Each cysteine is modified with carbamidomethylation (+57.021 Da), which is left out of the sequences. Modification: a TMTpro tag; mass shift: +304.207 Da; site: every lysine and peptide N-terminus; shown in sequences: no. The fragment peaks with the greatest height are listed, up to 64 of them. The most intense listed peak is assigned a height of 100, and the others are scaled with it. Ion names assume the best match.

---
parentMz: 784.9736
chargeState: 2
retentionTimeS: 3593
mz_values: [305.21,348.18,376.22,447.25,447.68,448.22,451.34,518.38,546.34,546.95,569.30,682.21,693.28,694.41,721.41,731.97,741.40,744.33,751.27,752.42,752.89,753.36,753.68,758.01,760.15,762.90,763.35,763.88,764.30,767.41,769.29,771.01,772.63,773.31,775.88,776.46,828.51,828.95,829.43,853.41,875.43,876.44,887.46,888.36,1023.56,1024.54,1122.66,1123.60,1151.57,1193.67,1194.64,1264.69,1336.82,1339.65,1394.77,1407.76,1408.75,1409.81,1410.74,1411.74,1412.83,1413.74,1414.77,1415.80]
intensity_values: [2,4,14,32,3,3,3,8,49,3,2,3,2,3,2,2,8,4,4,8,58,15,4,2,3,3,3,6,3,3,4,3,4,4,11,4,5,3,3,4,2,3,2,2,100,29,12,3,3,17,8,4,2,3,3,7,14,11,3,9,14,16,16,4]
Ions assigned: y7 (741.40), y10 +PGQ (1023.56), y11 +V (1122.66), y12 +A (1193.67), b1 +A (376.22), b2 +A (447.25), b3 +V (546.34), b6 +PGQ (828.51), b12 (1394.77), a1 (348.18), a3 (518.38), prec-H2O²⁺ (775.88), y10 M+1 (1024.54), y11 M+1 (1123.60), y12 M+1 (1194.64)
Top hit: AAVPGQPLALTAR (90%)
Explained intensity: 51%; Bond coverage: 5 of 12; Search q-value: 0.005; Neutral mass: 1567.933 Da

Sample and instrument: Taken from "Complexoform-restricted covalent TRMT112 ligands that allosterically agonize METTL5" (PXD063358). Biological source: Homo sapiens. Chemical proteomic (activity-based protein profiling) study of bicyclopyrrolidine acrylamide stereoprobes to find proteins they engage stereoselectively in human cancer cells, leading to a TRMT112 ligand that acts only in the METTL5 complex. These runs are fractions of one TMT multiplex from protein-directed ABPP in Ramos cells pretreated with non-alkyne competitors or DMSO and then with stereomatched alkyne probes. Sample details: strain: Ramos; material: cells; extract: streptavidin enrichment of probe-labelled proteins (protein-directed ABPP); method: TMT multiplex, MS3, Orbitrap; multiplexed conditions: DMSO or competitors FWG-1A, FWG-1B, FWG-2A, FWG-2B (50 µM, 3 h) followed by alkyne probes FWG-3A, FWG-3B, FWG-4A, FWG-4B (10 µM, 1 h); fraction: 08. Digest: trypsin. Precursors were fragmented using CID. Fragment masses are of low resolution, good to about 0.5 m/z.